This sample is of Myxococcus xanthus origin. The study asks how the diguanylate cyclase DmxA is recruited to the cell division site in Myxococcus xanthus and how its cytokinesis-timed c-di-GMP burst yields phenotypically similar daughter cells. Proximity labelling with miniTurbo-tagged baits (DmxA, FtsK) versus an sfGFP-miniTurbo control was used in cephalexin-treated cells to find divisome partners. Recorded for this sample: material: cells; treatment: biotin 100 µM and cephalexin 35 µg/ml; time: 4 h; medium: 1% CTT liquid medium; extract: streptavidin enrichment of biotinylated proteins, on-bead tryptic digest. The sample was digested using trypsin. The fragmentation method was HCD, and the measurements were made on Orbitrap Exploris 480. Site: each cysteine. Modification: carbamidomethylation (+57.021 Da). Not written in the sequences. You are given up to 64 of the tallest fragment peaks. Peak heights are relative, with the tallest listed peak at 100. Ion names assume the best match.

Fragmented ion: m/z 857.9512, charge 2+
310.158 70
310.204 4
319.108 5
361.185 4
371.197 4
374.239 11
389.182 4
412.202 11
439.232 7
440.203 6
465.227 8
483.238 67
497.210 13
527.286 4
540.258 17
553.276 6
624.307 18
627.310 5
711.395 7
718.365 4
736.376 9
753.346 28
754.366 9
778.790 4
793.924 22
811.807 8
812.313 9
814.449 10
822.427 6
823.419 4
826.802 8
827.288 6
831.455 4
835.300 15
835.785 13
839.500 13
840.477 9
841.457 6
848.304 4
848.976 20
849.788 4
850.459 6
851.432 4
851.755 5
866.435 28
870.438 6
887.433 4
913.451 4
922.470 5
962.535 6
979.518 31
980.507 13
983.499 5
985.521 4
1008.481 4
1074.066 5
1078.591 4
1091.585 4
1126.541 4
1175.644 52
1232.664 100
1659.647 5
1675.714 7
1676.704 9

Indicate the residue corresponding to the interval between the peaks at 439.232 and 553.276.
A gap of 114.044 fits asparagine (N), residue mass 114.043.

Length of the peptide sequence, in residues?
14 amino acid residues.

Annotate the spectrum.
y(3) +TYR = 439.232 | y(4) +N = 553.276 | y(5) +A = 624.307 | y(6) +E = 753.346 | y(7) +L = 866.435 | y(8) +L = 979.518 | y(9) +V = 1078.591 | y(10) +P = 1175.644 | y(11) +G = 1232.664 | y(12)++ +K(+226.08) = 793.924 | y(13)++ +G = 822.427 | b(3) +AGK(+226.08) = 483.238 | b(4) +G = 540.258 | b(6) +PV = 736.376 | b(8) +LL = 962.535 | b(9) +E = 1091.585 | b(3)-H2O = 465.227 | b(6)-H2O = 718.365 | b(7)-H2O = 831.455 | internal-GK(+226.08) = 412.202

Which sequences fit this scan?
1) AGK(+226.08)GPVLLEANTYR, 90%

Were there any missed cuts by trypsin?
No, none.

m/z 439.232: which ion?
The identity of the m/z 439.232 peak is y(3): the last 3 residues (TYR), charge 1+.

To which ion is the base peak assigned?
m/z 1232.664 is assigned as y(11), that is, the last 11 residues (GPVLLEANTYR), charge 1+.